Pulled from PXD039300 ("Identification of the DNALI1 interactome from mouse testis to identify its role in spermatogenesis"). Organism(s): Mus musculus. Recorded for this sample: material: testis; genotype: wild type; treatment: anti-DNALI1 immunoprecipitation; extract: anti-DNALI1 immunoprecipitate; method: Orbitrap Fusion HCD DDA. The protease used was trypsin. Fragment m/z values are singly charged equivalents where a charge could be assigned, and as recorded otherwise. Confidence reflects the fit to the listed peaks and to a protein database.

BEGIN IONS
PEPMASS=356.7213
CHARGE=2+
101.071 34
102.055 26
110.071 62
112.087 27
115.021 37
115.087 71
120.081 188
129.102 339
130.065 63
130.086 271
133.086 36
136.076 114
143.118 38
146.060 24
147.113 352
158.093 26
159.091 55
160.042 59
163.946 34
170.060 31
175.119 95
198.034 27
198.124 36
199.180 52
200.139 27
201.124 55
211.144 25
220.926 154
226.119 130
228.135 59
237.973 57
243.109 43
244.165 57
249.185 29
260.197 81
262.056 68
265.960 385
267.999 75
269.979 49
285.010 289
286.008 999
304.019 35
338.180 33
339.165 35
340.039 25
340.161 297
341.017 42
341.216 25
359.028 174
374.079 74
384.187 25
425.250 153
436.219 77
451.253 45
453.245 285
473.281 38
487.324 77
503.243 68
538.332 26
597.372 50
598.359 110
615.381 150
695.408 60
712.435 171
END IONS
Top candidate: AGPNLLK, medium / GGQPLLK, very low
The evidence is split between these peptides.
Measured neutral mass: 711.428 Da
Assignments (first sequence): 147.11 is y1; 129.10 is y1-H2O; 340.16 is b4; 453.25 is b5; 130.09 is y1-NH3; 712.44 is precursor; 425.25 is a5; 226.12 is b3; 260.20 is y2; 487.32 is y4; 436.22 is b5-NH3; 244.17 is y4^2+; 198.12 is a3; 101.07 is a2; 341.22 is int NLL